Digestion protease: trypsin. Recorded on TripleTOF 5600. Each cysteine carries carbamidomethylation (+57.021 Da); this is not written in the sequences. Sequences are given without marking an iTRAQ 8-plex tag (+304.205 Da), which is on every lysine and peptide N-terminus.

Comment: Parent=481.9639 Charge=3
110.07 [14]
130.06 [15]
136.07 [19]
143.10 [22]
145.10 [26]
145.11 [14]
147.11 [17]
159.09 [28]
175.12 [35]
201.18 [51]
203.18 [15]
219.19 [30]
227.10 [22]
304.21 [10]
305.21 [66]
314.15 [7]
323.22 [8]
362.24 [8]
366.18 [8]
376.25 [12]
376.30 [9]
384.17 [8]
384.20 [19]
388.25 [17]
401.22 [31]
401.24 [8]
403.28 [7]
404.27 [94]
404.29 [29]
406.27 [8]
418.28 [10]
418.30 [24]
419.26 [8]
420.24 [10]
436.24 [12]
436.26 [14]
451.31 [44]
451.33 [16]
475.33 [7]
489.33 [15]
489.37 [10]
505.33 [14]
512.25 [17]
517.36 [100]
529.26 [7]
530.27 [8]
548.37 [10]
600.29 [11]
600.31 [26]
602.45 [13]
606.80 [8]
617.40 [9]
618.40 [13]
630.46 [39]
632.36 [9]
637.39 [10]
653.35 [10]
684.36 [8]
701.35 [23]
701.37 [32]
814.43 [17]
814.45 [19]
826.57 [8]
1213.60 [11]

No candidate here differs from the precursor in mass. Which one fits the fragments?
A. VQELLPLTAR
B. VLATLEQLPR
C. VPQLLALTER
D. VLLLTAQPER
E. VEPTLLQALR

D = VLLLTAQPER. Per candidate, the matched b and y ions number 2 for A, 3 for B, 2 for C, 9 for D and 2 for E.

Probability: 0.99
Peaks accounted for: 175.12 y1 +R, 401.22 y3 +PE, 529.26 y4 +Q, 600.31 y5 +A, 701.37 y6 +T, 814.45 y7 +L, 404.27 b1 +V, 517.36 b2 +L, 630.46 b3 +L, 512.25 y4-NH3, 826.57 b5-H2O, 489.37 a2, 602.45 a3